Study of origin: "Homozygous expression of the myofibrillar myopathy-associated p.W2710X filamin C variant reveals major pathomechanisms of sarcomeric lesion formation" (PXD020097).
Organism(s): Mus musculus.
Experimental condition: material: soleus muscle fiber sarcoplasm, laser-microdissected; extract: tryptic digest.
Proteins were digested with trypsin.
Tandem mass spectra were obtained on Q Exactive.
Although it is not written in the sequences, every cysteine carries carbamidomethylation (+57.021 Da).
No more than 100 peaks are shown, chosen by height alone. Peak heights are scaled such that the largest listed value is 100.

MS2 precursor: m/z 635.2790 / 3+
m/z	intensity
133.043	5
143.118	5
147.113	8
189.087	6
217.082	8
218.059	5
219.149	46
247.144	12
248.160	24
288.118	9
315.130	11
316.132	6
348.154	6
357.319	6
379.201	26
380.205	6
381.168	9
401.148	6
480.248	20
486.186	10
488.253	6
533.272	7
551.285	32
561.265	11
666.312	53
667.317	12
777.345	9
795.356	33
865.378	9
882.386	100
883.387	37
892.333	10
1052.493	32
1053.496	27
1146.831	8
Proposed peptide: VFAENMCGLSEDATMTK - firm
Modifications: only the fixed ones
Monoisotopic mass: 1902.8162 Da
Precursor error: -0.5 ppm
Matched intensity: 89%
From protein: Myosin-binding protein C, slow-type (Mybpc1, A0A571BEN1)
Organism: Mus musculus
Precursor neutral mass: 1902.815 Da
Stretches of unproven order: V1-F2, A3-N5, M6-C7, G8-L9
Identified fragments: 882.386 = y8; 666.312 = y6; 219.149 = a2; 883.387 = y8 13C; 795.356 = y7; 551.285 = y5; 1052.493 = y10; 1053.496 = y10 13C; 379.201 = y3; 248.160 = y2; 480.248 = y4; 247.144 = b2; 667.317 = y6 13C; 315.130 = internal AEN; 561.265 = b5; 892.333 = b8-17; 777.345 = y7-18; 288.118 = internal DAT; 217.082 = internal SE; 147.113 = y1; 533.272 = y5-18; 348.154 = internal FAE; 380.205 = y3 13C; 189.087 = internal SE-28; 218.059 = internal CG; 133.043 = Imm-C(cam)